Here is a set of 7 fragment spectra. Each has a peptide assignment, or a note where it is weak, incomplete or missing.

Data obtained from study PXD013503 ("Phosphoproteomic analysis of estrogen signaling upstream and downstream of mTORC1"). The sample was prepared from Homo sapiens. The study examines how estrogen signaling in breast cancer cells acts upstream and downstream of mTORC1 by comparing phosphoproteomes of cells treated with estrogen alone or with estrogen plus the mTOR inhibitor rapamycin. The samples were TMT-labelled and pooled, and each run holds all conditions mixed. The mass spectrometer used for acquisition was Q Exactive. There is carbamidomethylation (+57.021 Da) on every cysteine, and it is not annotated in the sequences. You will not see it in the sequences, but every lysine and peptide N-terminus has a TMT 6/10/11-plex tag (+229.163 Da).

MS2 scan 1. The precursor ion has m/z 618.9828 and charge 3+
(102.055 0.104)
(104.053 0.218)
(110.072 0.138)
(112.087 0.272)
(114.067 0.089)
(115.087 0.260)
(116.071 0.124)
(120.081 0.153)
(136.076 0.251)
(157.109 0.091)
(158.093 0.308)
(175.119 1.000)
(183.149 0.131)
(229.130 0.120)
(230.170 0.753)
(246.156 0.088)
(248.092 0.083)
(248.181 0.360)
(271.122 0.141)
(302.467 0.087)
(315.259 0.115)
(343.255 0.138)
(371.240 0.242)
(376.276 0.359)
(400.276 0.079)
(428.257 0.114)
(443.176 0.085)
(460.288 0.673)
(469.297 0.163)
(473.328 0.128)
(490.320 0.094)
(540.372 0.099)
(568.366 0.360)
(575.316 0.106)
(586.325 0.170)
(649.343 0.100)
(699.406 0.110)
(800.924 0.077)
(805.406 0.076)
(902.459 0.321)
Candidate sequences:
#1 LGS[Phospho]VMRPTEDITAR (0.99)
Peak identities: {"175.119": "y1", "246.156": "y2", "460.288": "y4", "575.316": "y5", "805.406": "y7", "902.459": "y8", "343.255": "b1", "400.276": "b2", "157.109": "y1-H2O", "158.093": "y1-NH3", "229.130": "y2-NH3", "469.297": "b3-H3PO4", "568.366": "b4-H3PO4", "699.406": "b5-H3PO4", "428.257": "b6-H3PO4²⁺", "649.343": "b10-H3PO4²⁺", "315.259": "a1", "586.325": "parent-H3PO4³⁺", "443.176": "int(PTED)", "102.055": "Imm-E", "104.053": "Imm-M", "112.087": "Imm-R-NH3", "230.170": "tag ion"}

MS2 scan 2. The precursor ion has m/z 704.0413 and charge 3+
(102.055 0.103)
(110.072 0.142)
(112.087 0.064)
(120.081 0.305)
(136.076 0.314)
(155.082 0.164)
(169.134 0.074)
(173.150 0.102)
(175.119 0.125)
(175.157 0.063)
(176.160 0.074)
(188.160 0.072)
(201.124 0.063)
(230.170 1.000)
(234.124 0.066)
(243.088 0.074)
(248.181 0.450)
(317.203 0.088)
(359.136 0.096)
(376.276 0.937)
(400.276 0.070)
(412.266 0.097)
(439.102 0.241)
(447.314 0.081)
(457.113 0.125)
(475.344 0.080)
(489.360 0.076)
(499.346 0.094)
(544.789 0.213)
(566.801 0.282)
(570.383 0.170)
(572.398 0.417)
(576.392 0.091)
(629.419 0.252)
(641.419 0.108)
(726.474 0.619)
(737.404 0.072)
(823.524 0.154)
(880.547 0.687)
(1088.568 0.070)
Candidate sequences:
#1 STS[Phospho]RQFVDGPPGPVK (0.55)
#2 ST[Phospho]SRQFVDGPPGPVK (0.35)
#3 S[Phospho]TSRQFVDGPPGPVK (0.05)
The doubt is over which residue is modified.
Peak identities for the leading candidate: {"376.276": "y1", "475.344": "y2", "572.398": "y3", "629.419": "y4", "726.474": "y5", "823.524": "y6", "412.266": "y6²⁺", "880.547": "y7", "317.203": "b1", "566.801": "b8-H3PO4²⁺", "155.082": "int(GP)", "112.087": "Imm-R-NH3", "120.081": "Imm-F", "230.170": "tag ion"}

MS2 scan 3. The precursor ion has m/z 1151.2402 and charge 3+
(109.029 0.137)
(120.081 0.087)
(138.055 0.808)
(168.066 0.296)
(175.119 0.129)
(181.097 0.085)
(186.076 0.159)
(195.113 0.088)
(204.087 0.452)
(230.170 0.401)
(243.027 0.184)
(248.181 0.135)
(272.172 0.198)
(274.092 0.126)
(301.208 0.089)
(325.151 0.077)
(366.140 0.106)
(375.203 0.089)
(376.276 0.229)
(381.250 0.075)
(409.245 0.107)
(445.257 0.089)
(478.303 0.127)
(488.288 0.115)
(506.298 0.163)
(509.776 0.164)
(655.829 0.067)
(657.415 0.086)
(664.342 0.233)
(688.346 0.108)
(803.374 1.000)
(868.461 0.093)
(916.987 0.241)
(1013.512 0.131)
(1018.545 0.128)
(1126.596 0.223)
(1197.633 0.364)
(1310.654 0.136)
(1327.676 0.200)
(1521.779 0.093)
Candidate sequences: unassigned

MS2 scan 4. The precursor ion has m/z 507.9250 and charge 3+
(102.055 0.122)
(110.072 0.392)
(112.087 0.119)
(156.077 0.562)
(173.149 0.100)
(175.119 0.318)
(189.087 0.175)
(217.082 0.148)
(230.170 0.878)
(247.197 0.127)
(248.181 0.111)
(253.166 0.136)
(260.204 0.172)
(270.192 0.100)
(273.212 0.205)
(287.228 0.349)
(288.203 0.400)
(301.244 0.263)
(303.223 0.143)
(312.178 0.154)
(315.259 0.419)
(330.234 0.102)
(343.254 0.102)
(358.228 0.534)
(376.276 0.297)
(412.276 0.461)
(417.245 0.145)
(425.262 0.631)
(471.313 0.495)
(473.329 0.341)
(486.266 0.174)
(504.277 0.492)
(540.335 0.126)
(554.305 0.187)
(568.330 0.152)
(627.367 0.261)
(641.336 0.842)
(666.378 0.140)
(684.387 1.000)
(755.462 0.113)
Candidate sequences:
#1 QLS[Phospho]SGVSEIRH (0.70)
#2 QLSS[Phospho]GVSEIRH (0.30)
The doubt is over which residue is modified.
Peak identities for the leading candidate: {"156.077": "y1", "312.178": "y2", "425.262": "y3", "554.305": "y4", "641.336": "y5", "358.228": "b1", "471.313": "b2", "540.335": "b3-H3PO4", "627.367": "b4-H3PO4", "684.387": "b5-H3PO4", "330.234": "a1", "189.087": "int(SE-CO)", "217.082": "int(SE)", "270.192": "int(IR)", "486.266": "int(SEIR)", "102.055": "Imm-E", "110.072": "Imm-H", "112.087": "Imm-R-NH3", "230.170": "tag ion"}

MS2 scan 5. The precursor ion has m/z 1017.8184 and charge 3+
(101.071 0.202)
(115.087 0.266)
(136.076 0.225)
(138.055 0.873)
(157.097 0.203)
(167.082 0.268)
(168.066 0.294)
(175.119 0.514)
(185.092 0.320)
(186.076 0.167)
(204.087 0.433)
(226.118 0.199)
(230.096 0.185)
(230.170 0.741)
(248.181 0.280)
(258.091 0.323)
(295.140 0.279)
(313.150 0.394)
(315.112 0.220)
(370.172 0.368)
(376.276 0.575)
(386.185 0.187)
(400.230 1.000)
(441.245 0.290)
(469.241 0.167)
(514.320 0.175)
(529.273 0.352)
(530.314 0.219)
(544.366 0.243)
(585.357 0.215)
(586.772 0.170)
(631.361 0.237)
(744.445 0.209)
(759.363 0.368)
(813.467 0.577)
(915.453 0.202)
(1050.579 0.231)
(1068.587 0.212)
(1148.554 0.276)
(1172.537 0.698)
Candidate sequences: not identified

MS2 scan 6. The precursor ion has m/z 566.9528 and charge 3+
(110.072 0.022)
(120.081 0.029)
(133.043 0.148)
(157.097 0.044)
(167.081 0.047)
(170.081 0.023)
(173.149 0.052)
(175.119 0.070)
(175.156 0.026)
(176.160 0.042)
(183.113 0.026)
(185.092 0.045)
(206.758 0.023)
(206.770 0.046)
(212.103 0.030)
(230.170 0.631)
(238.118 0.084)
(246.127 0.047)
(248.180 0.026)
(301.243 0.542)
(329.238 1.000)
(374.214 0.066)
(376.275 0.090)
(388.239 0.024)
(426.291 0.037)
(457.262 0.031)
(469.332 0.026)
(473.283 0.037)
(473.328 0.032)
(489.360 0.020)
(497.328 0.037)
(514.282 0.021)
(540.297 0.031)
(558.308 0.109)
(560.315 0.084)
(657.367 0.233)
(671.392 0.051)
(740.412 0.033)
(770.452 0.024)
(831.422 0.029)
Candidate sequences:
#1 SAS[Phospho]TLCLPSVGAAR (0.65)
#2 SAST[Phospho]LCLPSVGAAR (0.30)
The doubt is over which residue is modified.
Peak identities for the leading candidate: {"175.119": "y1", "374.214": "y4", "473.283": "y5", "560.315": "y6", "657.367": "y7", "770.452": "y8", "388.239": "b2", "457.262": "b3-H3PO4", "558.308": "b4-H3PO4", "671.392": "b5-H3PO4", "831.422": "b6-H3PO4", "133.043": "Imm-C(cam)", "230.170": "tag ion"}

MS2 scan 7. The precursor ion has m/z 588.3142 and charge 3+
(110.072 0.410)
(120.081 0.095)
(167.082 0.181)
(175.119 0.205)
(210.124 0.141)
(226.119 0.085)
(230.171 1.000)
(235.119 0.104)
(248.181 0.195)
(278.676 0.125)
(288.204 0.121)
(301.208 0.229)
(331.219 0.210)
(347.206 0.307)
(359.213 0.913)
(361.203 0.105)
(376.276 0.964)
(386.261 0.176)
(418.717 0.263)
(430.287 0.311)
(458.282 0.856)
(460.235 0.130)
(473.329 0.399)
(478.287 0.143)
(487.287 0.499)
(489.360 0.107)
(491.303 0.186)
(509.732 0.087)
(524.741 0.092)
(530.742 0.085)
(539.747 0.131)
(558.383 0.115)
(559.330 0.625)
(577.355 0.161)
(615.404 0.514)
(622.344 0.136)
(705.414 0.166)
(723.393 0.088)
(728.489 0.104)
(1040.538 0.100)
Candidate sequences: no peptide assigned